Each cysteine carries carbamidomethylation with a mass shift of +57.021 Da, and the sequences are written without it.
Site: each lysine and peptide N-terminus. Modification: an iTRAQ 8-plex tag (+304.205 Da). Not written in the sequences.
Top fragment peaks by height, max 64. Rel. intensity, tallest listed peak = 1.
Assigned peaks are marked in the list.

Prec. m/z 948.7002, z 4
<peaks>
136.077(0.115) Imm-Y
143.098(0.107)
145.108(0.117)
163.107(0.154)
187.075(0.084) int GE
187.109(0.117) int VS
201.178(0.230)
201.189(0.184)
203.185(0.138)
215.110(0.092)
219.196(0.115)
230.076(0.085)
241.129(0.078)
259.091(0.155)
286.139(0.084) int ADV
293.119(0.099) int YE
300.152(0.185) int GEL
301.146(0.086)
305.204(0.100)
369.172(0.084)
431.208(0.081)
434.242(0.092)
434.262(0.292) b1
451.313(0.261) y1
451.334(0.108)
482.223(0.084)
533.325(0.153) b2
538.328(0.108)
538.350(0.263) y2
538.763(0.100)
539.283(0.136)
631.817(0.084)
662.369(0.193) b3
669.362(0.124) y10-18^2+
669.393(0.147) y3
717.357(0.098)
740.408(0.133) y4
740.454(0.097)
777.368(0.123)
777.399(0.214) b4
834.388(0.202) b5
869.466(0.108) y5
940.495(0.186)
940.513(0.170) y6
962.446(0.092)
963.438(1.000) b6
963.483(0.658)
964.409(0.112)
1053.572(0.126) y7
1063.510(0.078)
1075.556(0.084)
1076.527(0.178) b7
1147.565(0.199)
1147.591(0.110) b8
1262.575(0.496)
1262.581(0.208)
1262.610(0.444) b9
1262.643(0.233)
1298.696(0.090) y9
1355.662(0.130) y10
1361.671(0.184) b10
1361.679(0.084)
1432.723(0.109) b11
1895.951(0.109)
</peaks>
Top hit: EVEDGELADVAAVSAGNNYEVGNMIAEAMSK
Probability: 99%
Mods: only the fixed ones
Formula: C146[13C]14H259N41[15N]2O58S2
Mass error: -20.4 ppm
Matched intensity: 50%
Bonds covered: 20 of 30
Observed mass: 3790.772 Da
Order taken from the database: A12-V21, N23-M24

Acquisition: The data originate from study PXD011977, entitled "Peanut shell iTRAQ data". The sample derives from Arachis hypogaea. Experimental condition: run type: fraction series; material: shell; extract: high-pH reversed-phase peptide fraction; itraq channels: mixed treatment conditions. Enzyme: trypsin. Tandem mass spectra were obtained on TripleTOF 5600.